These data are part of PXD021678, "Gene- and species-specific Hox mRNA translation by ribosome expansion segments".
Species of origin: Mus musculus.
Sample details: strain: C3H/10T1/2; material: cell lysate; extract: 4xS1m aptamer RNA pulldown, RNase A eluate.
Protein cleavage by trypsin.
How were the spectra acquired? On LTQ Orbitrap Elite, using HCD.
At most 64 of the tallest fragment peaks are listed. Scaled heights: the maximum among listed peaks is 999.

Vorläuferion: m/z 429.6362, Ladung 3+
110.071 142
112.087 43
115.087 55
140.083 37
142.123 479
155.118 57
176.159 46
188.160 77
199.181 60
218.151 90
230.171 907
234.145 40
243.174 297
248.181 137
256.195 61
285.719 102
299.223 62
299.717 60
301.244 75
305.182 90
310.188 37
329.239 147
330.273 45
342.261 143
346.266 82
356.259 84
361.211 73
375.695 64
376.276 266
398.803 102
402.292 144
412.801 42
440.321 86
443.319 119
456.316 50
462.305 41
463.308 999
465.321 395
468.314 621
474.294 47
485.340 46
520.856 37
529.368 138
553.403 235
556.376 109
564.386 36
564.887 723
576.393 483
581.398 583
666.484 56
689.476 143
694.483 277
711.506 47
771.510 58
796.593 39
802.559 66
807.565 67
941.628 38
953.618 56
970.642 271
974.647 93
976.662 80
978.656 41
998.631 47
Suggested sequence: (tmt)-VRLLLSK(tmt)
Assignment confidence: confident, 99%
Intensity explained: 52% | Source protein: Small ribosomal subunit protein eS6 (Rps6, P62754) | Location: 73-79 | Protein's organism: Mus musculus
Peaks accounted for: 112.087 is R-NH3 immonium; 230.171 is cleaved tag; 243.174 is b2 2+; 299.717 is b3 2+; 301.244 is a1; 329.239 is b1; 356.259 is b4 2+; 376.276 is y1; 412.801 is b5 2+; 456.316 is b6 2+; 463.308 is y2; 468.314 is b2-NH3; 485.340 is b2; 576.393 is y3; 581.398 is b3-NH3; 689.476 is y4; 694.483 is b4-NH3; 711.506 is b4; 802.559 is y5; 807.565 is b5-NH3; 941.628 is y6-NH3